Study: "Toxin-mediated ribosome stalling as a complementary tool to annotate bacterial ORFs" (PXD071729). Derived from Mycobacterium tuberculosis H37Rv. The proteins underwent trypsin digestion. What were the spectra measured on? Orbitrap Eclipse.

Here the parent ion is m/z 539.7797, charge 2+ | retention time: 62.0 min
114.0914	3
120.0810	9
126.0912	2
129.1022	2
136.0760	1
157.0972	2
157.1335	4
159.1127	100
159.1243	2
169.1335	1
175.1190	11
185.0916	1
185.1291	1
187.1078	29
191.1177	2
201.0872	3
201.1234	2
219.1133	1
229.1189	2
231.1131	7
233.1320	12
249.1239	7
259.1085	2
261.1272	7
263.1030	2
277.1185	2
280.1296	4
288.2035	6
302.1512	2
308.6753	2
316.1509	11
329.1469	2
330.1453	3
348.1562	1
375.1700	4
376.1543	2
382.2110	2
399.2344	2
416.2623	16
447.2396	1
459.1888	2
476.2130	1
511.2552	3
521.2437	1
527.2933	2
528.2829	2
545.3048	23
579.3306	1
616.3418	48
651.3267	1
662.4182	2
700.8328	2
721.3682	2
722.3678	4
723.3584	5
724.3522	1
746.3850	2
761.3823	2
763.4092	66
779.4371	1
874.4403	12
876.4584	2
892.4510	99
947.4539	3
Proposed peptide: SVEFAEQIR (99%)
Calculated monoisotopic mass: 1077.5455 Da
Matched intensity: 83%
Backbone bonds with an ion: 7 of 8
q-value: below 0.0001
Precursor neutral mass: 1077.545 Da
Fragment ions: imm. F (120.0810); a2+ (159.1127); y1+ (175.1190); b2+ (187.1078); int(FA-CO) (191.1177); int(AE) (201.0872); int(VE-CO) (201.1234); int(FA) (219.1133); int(VE) (229.1189); int(EF-CO) (249.1239); int(EF-H2O) (259.1085); int(EF) (277.1185); y2+ (288.2035); y5++ (308.6753); b3+ (316.1509); int(AEQ) (329.1469); int(EFA-H2O) (330.1453); int(EFA) (348.1562); y6++ (382.2110); y3-NH3+ (399.2344); y3+ (416.2623); int(FAEQ) (476.2130); y4-H2O+ (527.2933); y4-NH3+ (528.2829); y4+ (545.3048); y5+ (616.3418); y6-NH3+ (746.3850); y6+ (763.4092); y7-H2O+ (874.4403); y7+ (892.4510)